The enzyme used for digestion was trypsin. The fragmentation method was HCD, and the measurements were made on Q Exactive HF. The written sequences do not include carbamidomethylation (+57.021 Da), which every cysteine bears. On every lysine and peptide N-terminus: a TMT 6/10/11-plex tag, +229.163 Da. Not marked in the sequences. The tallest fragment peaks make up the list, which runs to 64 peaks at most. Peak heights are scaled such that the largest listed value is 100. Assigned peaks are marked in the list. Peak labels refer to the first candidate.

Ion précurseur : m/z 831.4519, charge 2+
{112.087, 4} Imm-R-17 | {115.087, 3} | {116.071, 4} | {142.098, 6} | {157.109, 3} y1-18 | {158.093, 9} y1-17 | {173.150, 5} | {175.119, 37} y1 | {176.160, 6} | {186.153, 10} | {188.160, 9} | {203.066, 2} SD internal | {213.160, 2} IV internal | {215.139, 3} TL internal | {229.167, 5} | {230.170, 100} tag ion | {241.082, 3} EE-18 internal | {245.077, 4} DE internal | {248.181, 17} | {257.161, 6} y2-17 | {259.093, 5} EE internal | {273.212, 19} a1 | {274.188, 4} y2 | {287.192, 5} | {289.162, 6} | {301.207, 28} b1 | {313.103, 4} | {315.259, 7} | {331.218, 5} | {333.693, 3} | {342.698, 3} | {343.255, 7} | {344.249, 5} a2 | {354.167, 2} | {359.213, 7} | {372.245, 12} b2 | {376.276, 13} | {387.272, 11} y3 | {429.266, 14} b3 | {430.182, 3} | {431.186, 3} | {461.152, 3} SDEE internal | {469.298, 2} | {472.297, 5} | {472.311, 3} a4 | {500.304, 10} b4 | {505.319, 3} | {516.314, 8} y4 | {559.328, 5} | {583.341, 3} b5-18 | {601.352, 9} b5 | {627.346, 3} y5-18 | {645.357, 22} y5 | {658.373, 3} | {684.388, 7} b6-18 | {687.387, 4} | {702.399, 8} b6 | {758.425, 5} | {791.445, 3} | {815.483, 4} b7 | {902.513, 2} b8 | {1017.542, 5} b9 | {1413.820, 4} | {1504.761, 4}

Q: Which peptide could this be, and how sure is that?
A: AAGATTLSDEEIVR, 0.99
Looks chimeric with: LESAGAISQAEK [z=2] - 376.276 y1 | 472.297 b2 | 505.319 y2 | 559.328 b3 | 687.387 b5 | 758.425 b6 | 791.445 y5